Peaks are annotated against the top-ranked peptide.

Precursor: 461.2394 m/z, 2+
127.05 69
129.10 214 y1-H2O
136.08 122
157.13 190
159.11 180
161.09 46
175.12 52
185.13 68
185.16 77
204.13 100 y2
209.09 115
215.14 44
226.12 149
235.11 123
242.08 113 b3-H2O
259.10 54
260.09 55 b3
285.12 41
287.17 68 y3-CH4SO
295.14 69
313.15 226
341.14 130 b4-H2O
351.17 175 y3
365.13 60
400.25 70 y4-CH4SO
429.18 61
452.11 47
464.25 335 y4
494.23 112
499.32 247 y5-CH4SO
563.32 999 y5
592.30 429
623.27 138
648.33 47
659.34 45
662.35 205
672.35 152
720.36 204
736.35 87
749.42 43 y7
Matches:
1. GDSVVLM[Oxidation]GK [high]
Modifications: oxidation on M7
Chemical formula: C38H68N10O14S
Intensity explained: 44%
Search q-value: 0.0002
Order not fixed by the main ion series: G1-D2, G8-K9

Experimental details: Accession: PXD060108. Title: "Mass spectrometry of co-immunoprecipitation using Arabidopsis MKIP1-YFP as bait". The sample under study is from Arabidopsis thaliana. Conditions of this sample: strain: Col-0; extract: anti-YFP co-immunoprecipitate. Proteolysis was carried out with trypsin. Measurements were performed with Q Exactive as the instrument. These are deconvoluted peaks, so an ion of higher charge, the precursor included, can appear at its 1+ m/z.